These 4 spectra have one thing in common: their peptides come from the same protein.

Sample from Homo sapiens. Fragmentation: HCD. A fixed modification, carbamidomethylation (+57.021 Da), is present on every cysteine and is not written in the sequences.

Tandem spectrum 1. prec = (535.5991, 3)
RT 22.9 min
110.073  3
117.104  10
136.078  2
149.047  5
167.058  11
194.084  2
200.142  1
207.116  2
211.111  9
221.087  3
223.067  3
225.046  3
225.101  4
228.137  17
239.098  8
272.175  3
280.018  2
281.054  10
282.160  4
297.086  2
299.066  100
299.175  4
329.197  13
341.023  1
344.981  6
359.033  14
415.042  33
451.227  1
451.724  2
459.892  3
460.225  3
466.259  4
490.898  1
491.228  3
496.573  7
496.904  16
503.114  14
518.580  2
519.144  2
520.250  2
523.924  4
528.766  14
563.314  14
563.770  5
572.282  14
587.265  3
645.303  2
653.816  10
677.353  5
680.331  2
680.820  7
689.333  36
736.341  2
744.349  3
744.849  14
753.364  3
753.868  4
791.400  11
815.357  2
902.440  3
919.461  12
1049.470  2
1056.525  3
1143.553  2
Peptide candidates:
- VQAYSHQNNPHGPR, probability 99%
Fragment annotation: y12^2 (689.333), b2 (228.137), y5 (563.314), y13-NH3^2 (744.849), y9^2 (528.766), y10^2 (572.282), y3 (329.197), y8 (919.461), y7 (791.400), y11^2 (653.816), b2-NH3 (211.111), y12-NH3^2 (680.820), y6 (677.353), y10-NH3^2 (563.770), y4 (466.259), y5^2 (282.160), b3 (299.175), internal SH (225.101), y13^2 isotope (753.868), y12^3 isotope (460.225), immonium H (110.073), y13^2 (753.364), y2 (272.175), y8-NH3 (902.440), y12^3 (459.892), y9 (1056.525), immonium Y (136.078), y12-H2O^2 (680.331), y8-NH3^2 (451.724), y11-NH3^2 (645.303), y10 (1143.553), y9-NH3^2 (520.250), a2 (200.142)

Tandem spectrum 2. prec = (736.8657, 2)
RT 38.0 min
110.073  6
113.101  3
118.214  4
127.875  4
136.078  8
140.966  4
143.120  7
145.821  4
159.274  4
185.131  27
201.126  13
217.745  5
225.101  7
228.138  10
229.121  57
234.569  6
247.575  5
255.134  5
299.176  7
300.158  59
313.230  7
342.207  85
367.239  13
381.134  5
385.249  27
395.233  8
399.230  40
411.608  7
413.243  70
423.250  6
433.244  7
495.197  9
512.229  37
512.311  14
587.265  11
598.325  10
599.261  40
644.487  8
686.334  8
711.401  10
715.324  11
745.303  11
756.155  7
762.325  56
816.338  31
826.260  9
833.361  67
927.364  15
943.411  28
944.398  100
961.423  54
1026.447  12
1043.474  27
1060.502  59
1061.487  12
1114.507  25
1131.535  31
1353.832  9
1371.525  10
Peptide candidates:
- LDLAVQAYSHQNN, probability 99%
Fragment annotation: y8-NH3 (944.398), b3 (342.207), b4 (413.243), y7 (833.361), internal DLA (300.158), y9 (1060.502), b2 (229.121), y6 (762.325), y8 (961.423), y5 (599.261), internal DLAV (399.230), y4 (512.229), y7-NH3 (816.338), y10 (1131.535), y8-H2O (943.411), y9-NH3 (1043.474), internal LA (185.131), a4 (385.249), y10-NH3 (1114.507), b5 (512.311), a2 (201.126), y6-NH3 (745.303), internal VQ (228.138), b7 (711.401), y4-NH3 (495.197), immonium Y (136.078), b4-H2O (395.233), internal SH (225.101), internal AVQ (299.176), immonium H (110.073)

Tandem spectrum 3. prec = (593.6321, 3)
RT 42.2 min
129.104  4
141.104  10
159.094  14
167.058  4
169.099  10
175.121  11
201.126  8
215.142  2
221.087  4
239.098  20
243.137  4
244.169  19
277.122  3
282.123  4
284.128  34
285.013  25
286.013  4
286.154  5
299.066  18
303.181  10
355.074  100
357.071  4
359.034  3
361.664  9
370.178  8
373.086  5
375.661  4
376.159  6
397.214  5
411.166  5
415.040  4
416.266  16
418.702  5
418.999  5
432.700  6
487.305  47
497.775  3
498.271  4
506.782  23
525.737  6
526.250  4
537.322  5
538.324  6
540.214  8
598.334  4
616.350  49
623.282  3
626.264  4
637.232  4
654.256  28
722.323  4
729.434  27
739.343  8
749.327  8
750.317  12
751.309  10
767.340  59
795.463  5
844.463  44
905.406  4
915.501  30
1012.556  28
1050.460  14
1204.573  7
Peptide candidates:
- GSHEENLPADLEALQR, probability 99%
Fragment annotation: b7 (767.340), y5 (616.350), y4 (487.305), y7 (844.463), internal PAD (284.128), y8 (915.501), y9 (1012.556), b6 (654.256), y6 (729.434), y9^2 (506.782), y3 (416.266), b10 (1050.460), b7-NH3 (750.317), y1 (175.121), internal PA-CO (141.104), y2 (303.181), internal PA (169.099), b7-H2O (749.327), b5 (540.214), a7 (739.343), b8^2 (432.700), b10^2 (525.737), y2-NH3 (286.154), b4 (411.166), internal LPAD (397.214), y5-H2O (598.334), internal LE (243.137), b3 (282.123), b7-NH3^2 (375.661), b6-NH3 (637.232), a6 (626.264), y9-NH3^2 (498.271), y9-H2O^2 (497.775), internal LE-CO (215.142)

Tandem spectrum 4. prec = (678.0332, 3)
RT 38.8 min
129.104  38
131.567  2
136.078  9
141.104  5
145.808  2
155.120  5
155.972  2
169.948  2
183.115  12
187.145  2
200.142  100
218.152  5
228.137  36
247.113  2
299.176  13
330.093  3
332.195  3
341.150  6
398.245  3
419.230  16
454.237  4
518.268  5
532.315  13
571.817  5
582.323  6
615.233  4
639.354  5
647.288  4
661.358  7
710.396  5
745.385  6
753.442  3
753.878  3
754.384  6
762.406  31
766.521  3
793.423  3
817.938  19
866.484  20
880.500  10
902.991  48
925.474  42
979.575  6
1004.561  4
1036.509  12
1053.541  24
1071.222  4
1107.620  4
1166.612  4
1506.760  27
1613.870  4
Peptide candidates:
- NIAVKPDQIQYTELSNAK, probability 99%
Fragment annotation: a2 (200.142), y16^2 (902.991), y8 (925.474), y1-H2O (129.104), b2 (228.137), y7 (762.406), y13 (1506.760), y9 (1053.541), b8 (866.484), y14^2 (817.938), y4 (419.230), b3 (299.176), y5 (532.315), y9-NH3 (1036.509), immonium Y (136.078), y6 (661.358), internal PDQ (341.150), y7-NH3 (745.385), y13^2 isotope (754.384), b9 (979.575), y2 (218.152), y9-H2O^2 (518.268), b10 (1107.620), b14 (1613.870), y8-H2O^2 (454.237), y10 (1166.612), b4 (398.245), y13^2 (753.878), y3 (332.195)

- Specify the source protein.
  Gap junction gamma-1 protein (GJC1, P36383).

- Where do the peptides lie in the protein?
  NIAVKPDQIQYTELSNAK (291-308), GSHEENLPADLEALQR (325-340), LDLAVQAYSHQNN (349-361), VQAYSHQNNPHGPR (353-366).

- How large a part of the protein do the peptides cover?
  Out of 396 residues, 52; that is 13%.